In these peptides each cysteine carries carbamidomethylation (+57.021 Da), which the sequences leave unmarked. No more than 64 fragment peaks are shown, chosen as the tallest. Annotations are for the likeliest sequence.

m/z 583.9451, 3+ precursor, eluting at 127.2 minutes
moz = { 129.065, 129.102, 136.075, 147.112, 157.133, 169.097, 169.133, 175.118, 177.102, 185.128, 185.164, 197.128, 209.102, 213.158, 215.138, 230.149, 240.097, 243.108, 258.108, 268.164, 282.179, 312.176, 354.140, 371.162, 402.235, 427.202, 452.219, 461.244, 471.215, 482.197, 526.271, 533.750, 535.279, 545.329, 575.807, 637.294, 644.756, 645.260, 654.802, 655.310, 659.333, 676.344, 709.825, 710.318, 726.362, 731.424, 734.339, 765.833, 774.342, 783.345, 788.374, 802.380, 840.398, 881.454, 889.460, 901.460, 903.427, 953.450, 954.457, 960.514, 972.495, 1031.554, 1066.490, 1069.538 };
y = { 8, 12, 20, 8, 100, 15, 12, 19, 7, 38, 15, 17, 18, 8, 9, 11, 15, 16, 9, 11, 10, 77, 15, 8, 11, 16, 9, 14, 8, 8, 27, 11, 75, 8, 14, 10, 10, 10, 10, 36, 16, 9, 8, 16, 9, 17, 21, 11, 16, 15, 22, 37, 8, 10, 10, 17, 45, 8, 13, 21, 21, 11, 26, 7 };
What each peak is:
175.118 y1
312.176 y2
427.202 y3
526.271 y4
655.310 y5
802.380 y6
903.427 y7
452.219 y7++
1066.490 y8
533.750 y8++
654.802 y10++
783.345 y12++
185.128 b2
709.825 y11-H2O++
710.318 y11-NH3++
774.342 y12-H2O++
157.133 a2
240.097 int(EQ-H2O)
243.108 int(QN)
258.108 int(EQ)
136.075 imm(Y)
Suggested sequence: ALEQNQYTFEVDHR (very high, 99%)
Modified residues: none
Formula: C76H112N22O26
Monoisotopic mass: 1748.8118 Da
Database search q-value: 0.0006
Precursor neutral mass: 1748.813 Da
Order not shown by the fragments: A1-L2, E3-Q4, N5-Q6

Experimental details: Proteins were cut into peptides with trypsin. Data were collected with HCD fragmentation on Q Exactive.